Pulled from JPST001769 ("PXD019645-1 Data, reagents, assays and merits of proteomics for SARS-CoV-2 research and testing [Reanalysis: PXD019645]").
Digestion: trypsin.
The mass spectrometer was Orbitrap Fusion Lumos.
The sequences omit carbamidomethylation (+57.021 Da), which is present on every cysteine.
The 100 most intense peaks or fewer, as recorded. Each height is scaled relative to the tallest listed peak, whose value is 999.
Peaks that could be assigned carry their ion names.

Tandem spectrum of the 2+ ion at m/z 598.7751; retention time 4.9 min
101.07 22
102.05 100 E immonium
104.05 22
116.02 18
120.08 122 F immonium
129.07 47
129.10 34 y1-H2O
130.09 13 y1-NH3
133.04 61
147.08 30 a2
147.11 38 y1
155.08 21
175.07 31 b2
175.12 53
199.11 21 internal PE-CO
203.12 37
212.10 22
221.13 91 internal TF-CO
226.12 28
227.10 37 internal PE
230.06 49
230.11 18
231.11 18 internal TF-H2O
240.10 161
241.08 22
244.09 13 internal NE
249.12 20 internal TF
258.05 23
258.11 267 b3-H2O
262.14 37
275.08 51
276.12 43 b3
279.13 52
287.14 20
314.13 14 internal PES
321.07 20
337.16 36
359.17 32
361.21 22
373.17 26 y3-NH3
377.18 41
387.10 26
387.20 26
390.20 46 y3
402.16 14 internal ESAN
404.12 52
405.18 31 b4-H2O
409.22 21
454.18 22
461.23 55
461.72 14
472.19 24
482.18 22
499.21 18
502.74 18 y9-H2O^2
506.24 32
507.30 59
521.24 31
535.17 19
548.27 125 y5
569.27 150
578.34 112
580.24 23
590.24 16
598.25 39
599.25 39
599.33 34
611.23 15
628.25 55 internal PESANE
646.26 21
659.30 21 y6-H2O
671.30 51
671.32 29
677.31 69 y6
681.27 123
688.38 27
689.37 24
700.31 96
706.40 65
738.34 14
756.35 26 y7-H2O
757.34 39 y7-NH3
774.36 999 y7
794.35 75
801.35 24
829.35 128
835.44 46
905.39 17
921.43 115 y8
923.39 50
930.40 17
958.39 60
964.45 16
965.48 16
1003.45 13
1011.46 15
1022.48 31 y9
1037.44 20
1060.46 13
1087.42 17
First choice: SSTFPESANEK
Confidence in the match: almost certain
Theoretical neutral mass: 1195.5357 Da
Precursor error: -0.0 ppm
Share of listed intensity explained: 48%
Measured neutral mass: 1195.536 Da
Residues the ladder does not order: S7-A8, N9-E10